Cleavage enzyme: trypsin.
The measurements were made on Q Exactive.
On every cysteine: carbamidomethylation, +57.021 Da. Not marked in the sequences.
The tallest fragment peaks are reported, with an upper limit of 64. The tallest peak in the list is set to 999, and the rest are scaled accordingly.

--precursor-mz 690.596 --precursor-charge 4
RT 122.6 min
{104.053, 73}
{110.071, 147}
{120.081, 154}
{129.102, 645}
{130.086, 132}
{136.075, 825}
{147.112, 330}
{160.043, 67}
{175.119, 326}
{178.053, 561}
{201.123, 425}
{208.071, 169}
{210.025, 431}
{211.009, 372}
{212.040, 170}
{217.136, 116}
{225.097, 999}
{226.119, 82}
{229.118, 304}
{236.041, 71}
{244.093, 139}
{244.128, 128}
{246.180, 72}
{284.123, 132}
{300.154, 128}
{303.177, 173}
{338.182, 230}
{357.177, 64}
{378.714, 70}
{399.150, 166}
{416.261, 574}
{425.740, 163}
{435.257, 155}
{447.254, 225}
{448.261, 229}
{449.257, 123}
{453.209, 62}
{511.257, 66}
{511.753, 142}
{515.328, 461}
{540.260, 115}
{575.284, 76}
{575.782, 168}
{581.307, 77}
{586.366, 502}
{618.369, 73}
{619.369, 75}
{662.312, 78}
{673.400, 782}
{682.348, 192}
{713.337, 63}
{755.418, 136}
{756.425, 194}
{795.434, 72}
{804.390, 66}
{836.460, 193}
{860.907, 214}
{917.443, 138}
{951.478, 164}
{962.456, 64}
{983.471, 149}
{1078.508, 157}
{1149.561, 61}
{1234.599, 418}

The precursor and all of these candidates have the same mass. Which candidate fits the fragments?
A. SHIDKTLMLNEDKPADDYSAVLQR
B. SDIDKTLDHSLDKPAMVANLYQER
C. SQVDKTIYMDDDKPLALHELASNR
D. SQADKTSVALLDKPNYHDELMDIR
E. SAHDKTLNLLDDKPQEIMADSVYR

A fits best.

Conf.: 99%
Explained peaks:
y1 175.12
y2 303.18
y3 416.26
y4 515.33
y5 586.37
y6 673.40
y7 836.46
y8 951.48
y11 1234.60
y15(2+) 860.91
y16(2+) 917.44
b2 225.10
b3 338.18
b4 453.21
b5 581.31
b6 682.35
b7 795.43
b17(2+) 962.46
b19-H2O(2+) 1078.51
int. ID-CO 201.12
int. ID 229.12
int. NE 244.09
int. DK 244.13
int. PAD 284.12
int. LNE 357.18
int. PADD 399.15
imm(M) 104.05
imm(H) 110.07
imm(Y) 136.08